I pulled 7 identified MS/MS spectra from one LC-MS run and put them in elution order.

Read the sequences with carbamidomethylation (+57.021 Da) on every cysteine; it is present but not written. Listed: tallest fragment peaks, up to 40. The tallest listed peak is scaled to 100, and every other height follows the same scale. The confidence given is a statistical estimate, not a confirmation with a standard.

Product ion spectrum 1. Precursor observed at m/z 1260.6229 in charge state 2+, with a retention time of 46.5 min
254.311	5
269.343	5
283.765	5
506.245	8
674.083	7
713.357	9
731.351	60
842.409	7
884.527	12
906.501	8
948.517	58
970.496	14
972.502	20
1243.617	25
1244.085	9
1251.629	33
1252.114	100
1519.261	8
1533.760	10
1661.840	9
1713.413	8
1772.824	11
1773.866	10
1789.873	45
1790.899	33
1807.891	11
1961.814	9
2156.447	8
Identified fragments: 506.245 y_4; 731.351 y_6; 1807.891 y_15; 713.357 b_6; 1533.760 b_13; 1661.840 b_14; 1789.873 b_15; 1790.899 y_15-NH3; 1251.629 precursor-H2O++; 1252.114 precursor-NH3++
Possible sequences: {"QQITQNPQRPVNEQQPQTEEK": "90%"}
Mass error: -2.1 ppm; Bond coverage: 5 of 20

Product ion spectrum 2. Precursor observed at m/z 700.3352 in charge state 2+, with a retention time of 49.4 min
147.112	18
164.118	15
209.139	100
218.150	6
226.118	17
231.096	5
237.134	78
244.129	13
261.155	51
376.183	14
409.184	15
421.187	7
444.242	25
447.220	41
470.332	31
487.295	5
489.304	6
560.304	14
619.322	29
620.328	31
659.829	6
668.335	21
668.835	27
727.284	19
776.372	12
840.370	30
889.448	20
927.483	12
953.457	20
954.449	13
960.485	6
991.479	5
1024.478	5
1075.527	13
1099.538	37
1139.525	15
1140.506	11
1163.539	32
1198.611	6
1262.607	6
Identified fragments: 147.112 y_1; 261.155 y_2; 376.183 y_3; 447.220 y_4; 560.304 y_5; 991.479 y_9; 1163.539 y_11; 1262.607 y_12; 237.134 b_2; 409.184 b_4; 727.284 b_7; 840.370 b_8; 953.457 b_9; 1024.478 b_10; 1139.525 b_11; 244.129 y_2-NH3; 1099.538 y_11-CH4SO; 1198.611 y_12-CH4SO; 776.372 b_8-CH4SO; 889.448 b_9-CH4SO; 960.485 b_10-CH4SO; 209.139 a_2; 668.335 precursor-CH4SO++; 668.835 precursor-CH4SO++ isotope
Possible sequences: {"HVGDM(ox)GNLIADNK": "99%"}
Mass error: -0.2 ppm; Bond coverage: 9 of 12

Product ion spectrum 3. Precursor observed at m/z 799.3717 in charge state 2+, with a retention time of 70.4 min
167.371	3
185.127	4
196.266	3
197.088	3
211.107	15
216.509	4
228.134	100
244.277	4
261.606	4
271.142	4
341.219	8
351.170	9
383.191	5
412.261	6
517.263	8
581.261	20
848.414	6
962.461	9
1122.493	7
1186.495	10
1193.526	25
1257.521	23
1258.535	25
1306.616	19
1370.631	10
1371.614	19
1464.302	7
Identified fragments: 351.170 y_3; 581.261 y_5; 1186.495 y_10; 1257.521 y_11; 1370.631 y_12; 228.134 b_2; 341.219 b_3; 412.261 b_4; 517.263 y_5-CH4SO; 848.414 y_8-CH4SO; 962.461 y_9-CH4SO; 1122.493 y_10-CH4SO; 1193.526 y_11-CH4SO; 1306.616 y_12-CH4SO; 211.107 b_2-NH3; 185.127 IA internal; 1258.535 y_11 isotope
Possible sequences: {"VQIACNTMVTEGM(ox)K": "90%"}
Mass error: -1.3 ppm; Bond coverage: 5 of 13

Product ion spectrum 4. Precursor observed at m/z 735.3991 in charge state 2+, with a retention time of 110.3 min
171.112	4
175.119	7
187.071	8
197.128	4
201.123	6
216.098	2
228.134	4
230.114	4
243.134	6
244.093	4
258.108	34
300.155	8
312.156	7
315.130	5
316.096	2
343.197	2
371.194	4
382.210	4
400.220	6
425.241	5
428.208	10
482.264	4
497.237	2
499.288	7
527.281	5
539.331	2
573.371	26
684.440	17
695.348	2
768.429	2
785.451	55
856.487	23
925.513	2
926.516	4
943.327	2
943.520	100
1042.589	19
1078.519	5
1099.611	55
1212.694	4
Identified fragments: 175.119 y_1; 573.371 y_5; 785.451 y_7; 856.487 y_8; 943.520 y_9; 1042.589 y_10; 1099.611 y_11; 1212.694 y_12; 258.108 b_3; 371.194 b_4; 527.281 b_6; 768.429 y_7-NH3; 925.513 y_9-H2O; 230.114 a_3; 343.197 a_4; 499.288 a_6; 171.112 LG internal; 187.071 GE internal; 243.134 EL internal; 300.155 GEL internal
Possible sequences: {"AGELGVSAPDALTLR": "99%"}
Mass error: -3.3 ppm; Bond coverage: 8 of 14

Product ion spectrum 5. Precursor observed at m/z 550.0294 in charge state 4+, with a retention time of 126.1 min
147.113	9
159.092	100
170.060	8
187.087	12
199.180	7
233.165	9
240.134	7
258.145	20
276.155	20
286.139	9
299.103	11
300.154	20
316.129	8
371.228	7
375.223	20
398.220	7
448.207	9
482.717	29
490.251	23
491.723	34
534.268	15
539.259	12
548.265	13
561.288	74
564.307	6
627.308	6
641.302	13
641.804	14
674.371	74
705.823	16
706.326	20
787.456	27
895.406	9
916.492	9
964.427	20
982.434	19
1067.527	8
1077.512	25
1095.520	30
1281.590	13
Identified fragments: 147.113 y_1; 276.155 y_2; 375.223 y_3; 490.251 y_4; 561.288 y_5; 674.371 y_6; 787.456 y_7; 916.492 y_8; 398.220 b_3; 895.406 b_8; 448.207 b_8++; 982.434 b_9; 491.723 b_9++; 1095.520 b_10; 548.265 b_10++; 1281.590 b_11; 641.302 b_11++; 705.823 b_12++; 258.145 y_2-H2O; 964.427 b_9-H2O; 482.717 b_9-H2O++; 1077.512 b_10-H2O; 539.259 b_10-H2O++; 233.165 a_2; 1067.527 a_10; 286.139 ADV internal; 300.154 LAD internal; 316.129 WE internal; 159.092 imm(W); 641.804 b_11++ isotope; 706.326 b_12++ isotope
Possible sequences: {"FLHGHSTDSLWEILADVEK": "99%"}
Mass error: +1.5 ppm; Bond coverage: 12 of 18

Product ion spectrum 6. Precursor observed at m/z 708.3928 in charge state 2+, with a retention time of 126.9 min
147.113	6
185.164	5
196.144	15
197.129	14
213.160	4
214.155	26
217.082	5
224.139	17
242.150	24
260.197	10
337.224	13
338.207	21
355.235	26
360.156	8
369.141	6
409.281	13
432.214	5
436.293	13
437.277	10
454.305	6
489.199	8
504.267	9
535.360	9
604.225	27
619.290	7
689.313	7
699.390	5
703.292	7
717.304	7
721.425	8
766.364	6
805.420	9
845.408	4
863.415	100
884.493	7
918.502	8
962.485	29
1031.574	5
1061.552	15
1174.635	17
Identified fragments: 147.113 y_1; 260.197 y_2; 504.267 y_4; 619.290 y_5; 766.364 y_6; 863.415 y_7; 432.214 y_7++; 962.485 y_8; 1061.552 y_9; 1174.635 y_10; 242.150 b_2; 355.235 b_3; 454.305 b_4; 845.408 y_7-H2O; 224.139 b_2-H2O; 337.224 b_3-H2O; 338.207 b_3-NH3; 436.293 b_4-H2O; 437.277 b_4-NH3; 535.360 b_5-H2O; 214.155 a_2; 699.390 precursor-H2O++; 185.164 LV-CO internal; 197.129 VP internal; 213.160 LV internal; 360.156 PFD internal; 409.281 LVVP internal; 489.199 PFDE internal; 604.225 PFDED internal
Possible sequences: {"QLLVVPFDEDLK": "99%"}
Mass error: +0.2 ppm; Bond coverage: 9 of 11

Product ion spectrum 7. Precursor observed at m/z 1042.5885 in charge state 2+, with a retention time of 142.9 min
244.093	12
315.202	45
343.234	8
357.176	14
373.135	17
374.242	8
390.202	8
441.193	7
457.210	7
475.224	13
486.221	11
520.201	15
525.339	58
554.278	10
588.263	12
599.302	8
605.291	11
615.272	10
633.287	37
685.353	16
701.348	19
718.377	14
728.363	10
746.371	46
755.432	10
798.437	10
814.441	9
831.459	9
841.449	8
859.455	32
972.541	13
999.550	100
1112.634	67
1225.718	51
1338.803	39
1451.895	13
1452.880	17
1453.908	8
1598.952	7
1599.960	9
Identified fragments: 315.202 y_3; 525.339 y_5; 755.432 y_7; 999.550 y_9; 1112.634 y_10; 1225.718 y_11; 1338.803 y_12; 1451.895 y_13; 1598.952 y_14; 357.176 b_4; 486.221 b_5; 633.287 b_6; 746.371 b_7; 859.455 b_8; 972.541 b_9; 615.272 b_6-H2O; 728.363 b_7-H2O; 841.449 b_8-H2O; 605.291 a_6; 718.377 a_7; 831.459 a_8; 244.093 GGE internal; 373.135 GGEE internal; 374.242 FLL internal; 390.202 EFL internal; 685.353 PFTEPL internal; 1599.960 y_14 isotope
Possible sequences: {"IGGEEFLLILPFTEPLPAK": "99%"}
Mass error: +0.9 ppm; Bond coverage: 10 of 18

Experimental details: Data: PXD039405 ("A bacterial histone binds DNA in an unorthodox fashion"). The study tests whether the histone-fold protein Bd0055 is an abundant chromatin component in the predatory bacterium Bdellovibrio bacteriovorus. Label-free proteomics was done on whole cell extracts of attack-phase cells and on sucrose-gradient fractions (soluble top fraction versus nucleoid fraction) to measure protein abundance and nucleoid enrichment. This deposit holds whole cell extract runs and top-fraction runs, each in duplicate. Recorded for this sample: organism: Bdellovibrio bacteriovorus; material: cells; extract: whole cell extract; method: Q Exactive, HCD, 120 min gradient. Digest: trypsin. Note that fragmentation was by HCD.